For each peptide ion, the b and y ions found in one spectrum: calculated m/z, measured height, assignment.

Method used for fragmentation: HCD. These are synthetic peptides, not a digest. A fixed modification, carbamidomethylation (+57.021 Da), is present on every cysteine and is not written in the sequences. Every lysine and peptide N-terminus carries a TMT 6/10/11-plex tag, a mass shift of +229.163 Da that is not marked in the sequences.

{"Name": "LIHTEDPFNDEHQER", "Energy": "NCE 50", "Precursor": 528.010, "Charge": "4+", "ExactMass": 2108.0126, "mz": [175.119,285.143,297.202,304.162,343.254,347.726,412.247,432.220,456.338,469.761,569.279,593.397,694.445,698.322,813.349,823.488,927.391,938.514,1074.460,1171.513], "y": [33,7,17,11,100,9,3,24,82,15,17,11,1,11,4,1,5,3,3,1], "annotation": ["y1","y4(2+)","b3(2+)","y2","b1","b4(2+)","b5(2+)","y3","b2","b6(2+)","y4","b3","b4","y5","y6","b5","y7","b6","y8","y9"]}

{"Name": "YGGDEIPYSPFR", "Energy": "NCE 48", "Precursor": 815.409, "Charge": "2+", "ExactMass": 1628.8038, "mz": [175.119,322.187,393.234,419.240,450.255,506.272,507.276,622.303,751.346,766.388,864.430,879.472,1008.515], "y": [64,4,22,18,12,8,11,100,85,16,17,12,8], "annotation": ["y1","y2","b1","y3","b2","y4","b3","b4","b5","y6","b6","y7","y8"]}

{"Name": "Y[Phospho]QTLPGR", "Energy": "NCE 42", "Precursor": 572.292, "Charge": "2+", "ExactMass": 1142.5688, "mz": [175.119,232.140,329.193,442.277,473.200,543.325,601.258,671.383,702.306,815.390,969.464], "y": [64,8,100,17,24,10,26,9,31,19,7], "annotation": ["y1","y2","y3","y4","b1","y5","b2","y6","b3","b4","b6"]}

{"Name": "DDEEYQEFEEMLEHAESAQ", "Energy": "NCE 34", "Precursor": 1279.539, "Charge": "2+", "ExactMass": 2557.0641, "mz": [147.076,218.114,345.197,460.224,505.225,589.267,642.284,718.309,771.327,881.373,884.411,1009.431,1027.430,1062.949,1127.470,1138.474,1170.986,1285.542,1414.585,1543.627,1674.668,1787.752,1916.795], "y": [21,8,83,57,19,30,65,56,11,66,9,51,47,29,42,100,21,45,29,46,27,11,17], "annotation": ["y1","y2","b1","b2","y5","b3","y6","b4","y7","b5","y8","b6","b14(2+)","b15(2+)","b16(2+)","b7","b17(2+)","b8","b9","b10","b11","b12","b13"]}

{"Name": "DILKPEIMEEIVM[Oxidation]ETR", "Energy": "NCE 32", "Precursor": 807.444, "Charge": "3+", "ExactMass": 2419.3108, "mz": [175.119,276.167,345.197,405.209,458.281,464.815,513.342,571.365,577.863,634.405,651.313,699.925,764.446,828.968,885.510,925.484,928.623,935.044,982.026,1008.562,1022.482,1038.568,1073.083,1123.607,1153.523,1266.607,1492.702], "y": [18,64,20,4,15,100,5,12,72,36,6,28,40,71,58,6,12,39,6,12,8,13,23,7,12,11,20], "annotation": ["y1","y2","b1","y3","b2","b4(2+)","b5(2+)","b3","b6(2+)","b7(2+)","y5","b8(2+)","b9(2+)","b10(2+)","b11(2+)","y13(2+)","b4","b12(2+)","y14(2+)","b13(2+)","y8","y15(2+)","b14(2+)","b15(2+)","y9","y10","y12"]}

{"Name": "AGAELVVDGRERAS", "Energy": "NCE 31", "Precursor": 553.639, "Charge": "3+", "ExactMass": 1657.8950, "mz": [301.207,333.188,338.180,395.694,429.266,445.228,462.231,551.304,558.308,599.343,663.864,671.393,679.855,770.461,869.529,984.556], "y": [3,3,100,7,2,1,1,12,18,2,4,18,2,8,2,20], "annotation": ["b1","y3","y6(2+)","y7(2+)","b3","y8(2+)","y4","y10(2+)","b4","b10(2+)","b11(2+)","b5","y13(2+)","b6","b7","b8"]}

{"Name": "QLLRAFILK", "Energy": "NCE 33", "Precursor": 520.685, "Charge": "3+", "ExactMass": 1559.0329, "mz": [120.081,358.229,370.753,376.276,406.271,471.313,479.805,488.829,489.360,536.347,545.371,584.397,592.889,601.913,602.444,749.512,820.549], "y": [30,15,49,59,8,23,14,4,100,18,10,12,22,51,42,18,24], "annotation": ["immonium F","b1","b4(2+)","y1","b5(2+)","b2","b6(2+)","y6(2+)","y2","b7(2+)","y7(2+)","b3","b8(2+)","y8(2+)","y3","y4","y5"]}

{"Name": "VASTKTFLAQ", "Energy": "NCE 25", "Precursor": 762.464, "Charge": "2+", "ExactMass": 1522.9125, "mz": [147.076,218.114,329.239,331.198,400.276,473.310,487.308,523.834,588.355,597.368,653.910,689.429,936.572,945.613,1037.619,1124.651,1193.729,1195.688,1377.851], "y": [4,3,17,1,8,4,3,5,2,24,74,100,1,1,1,4,1,8,2], "annotation": ["y1","y2","b1","y3","b2","b5(2+)","b3","b6(2+)","b4","b7(2+)","b8(2+)","b9(2+)","y6","b5","y7","y8","b7","y9","b9"]}

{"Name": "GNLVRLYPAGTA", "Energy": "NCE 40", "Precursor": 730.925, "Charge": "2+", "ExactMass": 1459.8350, "mz": [191.103,248.124,287.192,401.235,416.214,441.790,514.319,523.321,571.848,579.277,607.366,613.387,635.877,686.401,769.488,848.462,882.572,947.531,1045.636,1060.615,1174.658], "y": [17,5,21,36,57,17,100,29,19,13,19,47,19,11,15,9,5,7,9,9,8], "annotation": ["y2","y3","b1","b2","y5","b6(2+)","b3","b7(2+)","b8(2+)","y6","b9(2+)","b4","b10(2+)","b11(2+)","b5","y8","b6","y9","b7","y10","y11"]}